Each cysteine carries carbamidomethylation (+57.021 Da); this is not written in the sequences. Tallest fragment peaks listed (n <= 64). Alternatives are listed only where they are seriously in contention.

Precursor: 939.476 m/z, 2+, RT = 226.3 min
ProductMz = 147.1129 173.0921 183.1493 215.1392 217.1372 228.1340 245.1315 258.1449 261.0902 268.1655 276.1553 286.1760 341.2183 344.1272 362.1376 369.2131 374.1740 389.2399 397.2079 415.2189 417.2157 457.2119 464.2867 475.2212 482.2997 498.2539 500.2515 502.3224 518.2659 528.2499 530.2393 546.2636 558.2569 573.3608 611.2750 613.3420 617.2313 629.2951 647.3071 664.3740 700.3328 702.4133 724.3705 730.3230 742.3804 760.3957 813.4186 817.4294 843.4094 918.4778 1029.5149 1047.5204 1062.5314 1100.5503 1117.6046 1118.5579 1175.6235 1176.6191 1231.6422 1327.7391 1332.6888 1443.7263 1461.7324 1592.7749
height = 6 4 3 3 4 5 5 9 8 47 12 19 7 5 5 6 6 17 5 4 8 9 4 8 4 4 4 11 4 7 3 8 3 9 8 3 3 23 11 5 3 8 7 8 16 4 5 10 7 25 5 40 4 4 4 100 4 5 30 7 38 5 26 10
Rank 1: ATLMETIAETDEALIEK (0.99)
Modifications: none | Molecular formula: C80H136N18O31S | Monoisotopic mass: 1876.9340 Da | Bonds covered: 14 of 16 | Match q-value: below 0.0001 | Neutral mass: 1876.937 Da | Stretches of unproven order: A1-T2, D11-E12
Fragment ions: 147.1129 [y1], 173.0921 [b2], 215.1392 [internal TL], 217.1372 [internal LM-CO], 245.1315 [internal LM], 258.1449 [y2-H2O], 261.0902 [internal ME], 268.1655 [b3-H2O], 276.1553 [y2], 286.1760 [b3], 344.1272 [internal MET-H2O], 362.1376 [internal MET], 374.1740 [internal LME], 389.2399 [y3], 415.2189 [internal ETIA], 417.2157 [b4], 475.2212 [internal TLME], 502.3224 [y4], 518.2659 [a5], 528.2499 [b5-H2O], 546.2636 [b5], 573.3608 [y5], 629.2951 [b6-H2O], 647.3071 [b6], 742.3804 [b7-H2O], 760.3957 [b7], 813.4186 [b8-H2O], 817.4294 [y7], 918.4778 [y8], 1029.5149 [y9-H2O], 1047.5204 [y9], 1100.5503 [y10-H2O], 1118.5579 [y10], 1231.6422 [y11], 1332.6888 [y12], 1443.7263 [y13-H2O], 1461.7324 [y13], 1592.7749 [y14]

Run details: Recorded for this sample: organism: Synechococcus; treatment: cyanophage infection. Digestion protease: trypsin. The instrument was Q Exactive, and the fragmentation method was HCD.